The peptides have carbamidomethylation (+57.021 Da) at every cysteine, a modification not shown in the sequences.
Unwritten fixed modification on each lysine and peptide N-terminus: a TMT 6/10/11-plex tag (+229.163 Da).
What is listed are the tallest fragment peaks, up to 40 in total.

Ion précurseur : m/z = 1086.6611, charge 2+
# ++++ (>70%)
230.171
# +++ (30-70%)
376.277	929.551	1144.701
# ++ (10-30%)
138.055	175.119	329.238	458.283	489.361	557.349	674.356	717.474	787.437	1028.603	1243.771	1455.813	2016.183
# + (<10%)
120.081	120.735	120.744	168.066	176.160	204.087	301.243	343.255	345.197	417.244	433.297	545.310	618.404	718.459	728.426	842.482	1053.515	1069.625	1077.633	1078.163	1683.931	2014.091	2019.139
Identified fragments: 230.171 whole tag | 929.551 y6 | 376.277 y1 | 1144.701 b6 | 1243.771 b7 | 717.474 y4 | 489.361 y2 | 674.356 b4 | 458.283 b2 | 787.437 b5 | 329.238 b1 | 1028.603 y7 | 301.243 a1 | 728.426 b9++ | 842.482 b11++ | 1078.163 precursor-NH3++ | 545.310 b3 | 1683.931 b11 | 618.404 y3
Match: VESEIKVPDVELK
P(correct): 0.99
Formula: C90[13C]12H173N18[15N]3O29 | Monoisotopic mass: 2171.3022 Da | Error: +2.5 ppm | Intensity explained: 73% | Cleavages seen: 11 of 12 | From protein: Neuroblast differentiation-associated protein AHNAK (AHNAK, Q09666) | Organism: Homo sapiens | Neutral mass: 2171.308 Da | Order taken from the database: P8-D9

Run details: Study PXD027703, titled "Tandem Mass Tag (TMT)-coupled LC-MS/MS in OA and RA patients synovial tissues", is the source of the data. The origin of the sample is Homo sapiens. The protease here was trypsin. For these measurements the instrument was Q Exactive and fragmentation was done by HCD.